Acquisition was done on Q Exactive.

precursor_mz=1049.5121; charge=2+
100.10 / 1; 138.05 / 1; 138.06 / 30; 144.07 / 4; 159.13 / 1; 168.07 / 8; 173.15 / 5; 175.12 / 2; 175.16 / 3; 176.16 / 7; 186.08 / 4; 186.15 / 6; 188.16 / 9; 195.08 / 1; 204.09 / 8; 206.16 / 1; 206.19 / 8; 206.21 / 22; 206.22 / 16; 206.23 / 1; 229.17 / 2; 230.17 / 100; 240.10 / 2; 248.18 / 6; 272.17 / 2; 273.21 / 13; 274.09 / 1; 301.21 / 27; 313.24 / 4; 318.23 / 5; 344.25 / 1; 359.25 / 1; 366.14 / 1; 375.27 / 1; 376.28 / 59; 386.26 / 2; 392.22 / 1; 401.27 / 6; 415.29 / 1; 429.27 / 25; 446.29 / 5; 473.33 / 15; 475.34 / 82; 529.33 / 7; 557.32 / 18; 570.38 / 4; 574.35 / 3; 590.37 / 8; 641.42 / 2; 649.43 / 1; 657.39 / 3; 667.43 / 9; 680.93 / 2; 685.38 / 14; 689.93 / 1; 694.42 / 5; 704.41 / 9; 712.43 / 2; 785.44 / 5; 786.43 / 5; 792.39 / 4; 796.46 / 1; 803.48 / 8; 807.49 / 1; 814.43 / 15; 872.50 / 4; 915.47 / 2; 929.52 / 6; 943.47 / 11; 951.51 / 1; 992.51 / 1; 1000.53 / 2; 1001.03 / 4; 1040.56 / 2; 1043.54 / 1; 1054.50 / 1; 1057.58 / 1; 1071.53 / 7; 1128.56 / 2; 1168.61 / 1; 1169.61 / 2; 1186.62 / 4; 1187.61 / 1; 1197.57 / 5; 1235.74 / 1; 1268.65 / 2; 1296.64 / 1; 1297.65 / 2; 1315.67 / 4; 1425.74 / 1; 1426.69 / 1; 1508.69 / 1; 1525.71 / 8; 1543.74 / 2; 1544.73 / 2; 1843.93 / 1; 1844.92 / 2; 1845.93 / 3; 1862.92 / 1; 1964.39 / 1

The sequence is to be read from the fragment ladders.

The precursor sits at m/z 1049.5121 with charge 2+, so the neutral mass is 2097.010 Da.

y series (read from the C-terminus; start 19.018, water plus a proton):
y1 376.28: +357.26 = K(+229.16)
y2 475.34: +99.06 = V
y3 590.37: +115.03 = D
y4 704.41: +114.04 = N
y5 803.48: +99.07 = V
Last y ion to MH+: 1294.54 = a gap, not read here

b series, reading in from the N-terminus, initial value a proton (1.007):
b1 301.21: +300.20 = A with the terminal +229.16
b2 429.27: +128.06 = Q
b3 557.32: +128.05 = Q
b4 685.38: +128.06 = Q
b5 814.43: +129.05 = E
b6 943.47: +129.04 = E
b7 1071.53: +128.06 = Q
b8 1128.56: +57.03 = G

Joining the ladders at b 1128.56 and y 803.48: 166.98 = S(+79.97)

The matched peptide reads (+229.16)-AQQQEEQGS(+79.97)VNDVK(+229.16) and has a calculated mass of 2097.015 Da.

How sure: 99%
Peak assignments:
y1	376.28
y2	475.34
y3	590.37
y4	704.41
y5	803.48
b1	301.21
b2	429.27
b3	557.32
b4	685.38
b5	814.43
b6	943.47
b7	1071.53
b8	1128.56
y1-NH3	359.25
y6-H3PO4	872.50
y7-H3PO4	929.52
y8-H3PO4	1057.58
y9-H3PO4	1186.62
y10-H3PO4	1315.67
b7-NH3	1054.50
b9-H3PO4	1197.57
b10-H3PO4	1296.64
b12-H3PO4	1525.71
a1	273.21
a2	401.27
a3	529.33
a4	657.39
a5	786.43
a6	915.47
a7	1043.54
p-H3PO4++	1000.53
cleaved tag	230.17
p-H3PO4++ isotope	1001.03
y9-H3PO4 isotope	1187.61
b10-H3PO4 isotope	1297.65